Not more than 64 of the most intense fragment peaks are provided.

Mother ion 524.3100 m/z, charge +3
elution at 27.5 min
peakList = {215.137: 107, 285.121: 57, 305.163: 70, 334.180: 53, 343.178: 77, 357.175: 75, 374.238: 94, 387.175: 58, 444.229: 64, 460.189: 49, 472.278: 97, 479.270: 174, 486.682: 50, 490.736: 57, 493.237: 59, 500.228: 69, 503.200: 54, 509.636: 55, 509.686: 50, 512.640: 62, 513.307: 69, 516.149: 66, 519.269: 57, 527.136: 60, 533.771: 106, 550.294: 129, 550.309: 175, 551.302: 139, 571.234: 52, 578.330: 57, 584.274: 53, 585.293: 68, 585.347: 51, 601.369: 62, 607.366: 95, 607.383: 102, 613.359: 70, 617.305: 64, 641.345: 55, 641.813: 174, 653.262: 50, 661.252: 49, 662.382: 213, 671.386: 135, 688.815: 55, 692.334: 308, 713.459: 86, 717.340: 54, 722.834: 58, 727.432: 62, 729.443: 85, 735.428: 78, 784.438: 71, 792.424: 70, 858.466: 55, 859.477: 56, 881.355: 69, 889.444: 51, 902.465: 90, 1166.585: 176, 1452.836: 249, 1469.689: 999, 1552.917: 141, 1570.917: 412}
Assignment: TKEILKEQQVLGGK
How sure: 0.90
Modifications: none
Formula: C69H123N19O22
Intensity explained: 23%
Bond coverage: 6 of 13
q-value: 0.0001
Residues the ladder does not order: E3-I4, L5-K6, E7-Q8, Q9-V10, L11-K14
Assignments: 374.238 (y4+), 472.278 (b4+), 601.369 (y6+), 662.382 (y12-H2O++), 671.386 (y12++), 713.459 (b6+), 735.428 (y13++), 858.466 (y8+), 859.477 (y8+ isotope), 1452.836 (y13-NH3+), 1570.917 (p+)

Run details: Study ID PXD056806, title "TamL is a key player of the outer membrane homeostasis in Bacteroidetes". Organism: Flavobacterium johnsoniae. Conditions of this sample: medium: CYE medium. The protein sample was treated with trypsin for digestion. Data were collected on timsTOF Pro.